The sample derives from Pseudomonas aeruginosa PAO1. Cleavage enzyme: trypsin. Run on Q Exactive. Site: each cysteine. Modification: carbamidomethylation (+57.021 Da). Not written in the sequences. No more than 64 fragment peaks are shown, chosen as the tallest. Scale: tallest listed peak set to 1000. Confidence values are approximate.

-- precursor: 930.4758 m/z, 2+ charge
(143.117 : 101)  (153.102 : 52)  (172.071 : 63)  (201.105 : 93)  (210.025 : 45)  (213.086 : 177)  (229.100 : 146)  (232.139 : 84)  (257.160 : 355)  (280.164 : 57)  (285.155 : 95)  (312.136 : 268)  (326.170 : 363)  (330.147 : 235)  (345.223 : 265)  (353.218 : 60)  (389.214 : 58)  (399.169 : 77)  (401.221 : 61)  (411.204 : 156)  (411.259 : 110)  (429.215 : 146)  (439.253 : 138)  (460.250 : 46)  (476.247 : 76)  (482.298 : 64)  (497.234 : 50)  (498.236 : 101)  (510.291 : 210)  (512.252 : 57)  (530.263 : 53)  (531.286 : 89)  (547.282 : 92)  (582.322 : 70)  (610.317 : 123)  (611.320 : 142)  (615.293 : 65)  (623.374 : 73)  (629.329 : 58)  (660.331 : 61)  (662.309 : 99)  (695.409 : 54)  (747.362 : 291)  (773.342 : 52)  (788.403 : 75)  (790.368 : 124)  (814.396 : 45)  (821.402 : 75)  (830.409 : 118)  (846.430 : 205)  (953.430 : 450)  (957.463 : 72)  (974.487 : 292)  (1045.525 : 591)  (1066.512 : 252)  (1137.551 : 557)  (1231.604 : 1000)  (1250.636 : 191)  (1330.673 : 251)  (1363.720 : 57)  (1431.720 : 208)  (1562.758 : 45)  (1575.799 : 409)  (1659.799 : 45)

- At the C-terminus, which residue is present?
  Arginine (R).

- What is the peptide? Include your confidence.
  * LSPMTVWAQVSEADIGR: fairly confident, 90%

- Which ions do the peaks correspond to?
  internal-PM-CO at 201.105, internal-PM at 229.100, y2 at 232.139, b3-H2O at 280.164, internal-PMT-H2O at 312.136, internal-PMT at 330.147, y3 at 345.223, a4 at 401.221, b4-H2O at 411.204, b4 at 429.215, y4 at 460.250, b5-H2O at 512.252, b5 at 530.263, y5 at 531.286, b6-H2O at 611.320, internal-PMTVW at 615.293, b6 at 629.329, y6 at 660.331, y7 at 747.362, y15-H2O^2+ at 821.402, y15^2+ at 830.409, y8 at 846.430, y9-NH3 at 957.463, y9 at 974.487, y10 at 1045.525, y11 at 1231.604, y12 at 1330.673, y13 at 1431.720, y14 at 1562.758, y15 at 1659.799
Likely co-fragmented peptide: GGGIPDLIAIYQDASGNAK, 2+, precursor 930.48. Ions: b3 at 172.071, b4 at 285.155, y4 at 389.214, y5 at 476.247, b6 at 497.234, y6 at 547.282, b7 at 610.317, y7 at 662.309, y8 at 790.368, y9 at 953.430, y10 at 1066.512, y11 at 1137.551, y12 at 1250.636, y13 at 1363.720, y15 at 1575.799